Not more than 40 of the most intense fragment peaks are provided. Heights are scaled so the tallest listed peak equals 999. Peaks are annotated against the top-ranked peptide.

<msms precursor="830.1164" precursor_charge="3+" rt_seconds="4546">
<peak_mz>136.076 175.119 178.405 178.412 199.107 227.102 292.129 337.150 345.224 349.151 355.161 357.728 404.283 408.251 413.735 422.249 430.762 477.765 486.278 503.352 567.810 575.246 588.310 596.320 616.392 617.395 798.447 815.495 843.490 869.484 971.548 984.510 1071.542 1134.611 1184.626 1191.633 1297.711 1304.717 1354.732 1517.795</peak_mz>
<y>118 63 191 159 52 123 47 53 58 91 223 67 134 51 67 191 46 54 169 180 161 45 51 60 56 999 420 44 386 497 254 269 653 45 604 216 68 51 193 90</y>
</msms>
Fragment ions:
ion	m/z
immonium Y	136.076
y1	175.119
int PE-CO	199.107
int PE	227.102
int QY	292.129
int PEQ-H2O	337.150
y3	345.224
int QYG	349.151
int PEQ	355.161
b1	404.283
b2	503.352
int PEQYG	575.246
y5	588.310
b3	617.395
y7	798.447
a5	815.495
b5	843.490
y8	869.484
b6	971.548
y9	984.510
y10	1071.542
b7	1134.611
y11	1184.626
b8	1191.633
y12	1297.711
b9	1304.717
y13	1354.732
y14	1517.795
Call: (+304.21)-VVNPEQYGIISDAPINEVAR
Assignment confidence: 99%
Lower-ranked matches: nothing close
Mods: a TMTpro tag on the N-terminus
Molecular formula: C104[13C]7H179N27[15N]2O35
Calculated mass: 2487.3294 Da
Mass error: -0.8 ppm
Intensity explained: 83%
Cleavages seen: 15 of 19
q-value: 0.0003
From protein: GTPase-activating protein and VPS9 domain-containing protein 1 (GAPVD1, Q14C86)
Location: 319-338
Organism: Homo sapiens
Neutral mass: 2487.327 Da

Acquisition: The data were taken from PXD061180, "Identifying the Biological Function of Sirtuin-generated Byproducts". The sample was obtained from Homo sapiens. Sample conditions: strain: HCT116; material: cell lysate; extract: soluble fraction after 48-58 °C heat gradient; multiplexed treatments: water control, O-acetyl-ADP-ribose, ADP-ribose, nicotinamide, NAD, AMP (1 mM each). Proteins were cut into peptides with trypsin. Run on Orbitrap Fusion Lumos, fragmented with HCD.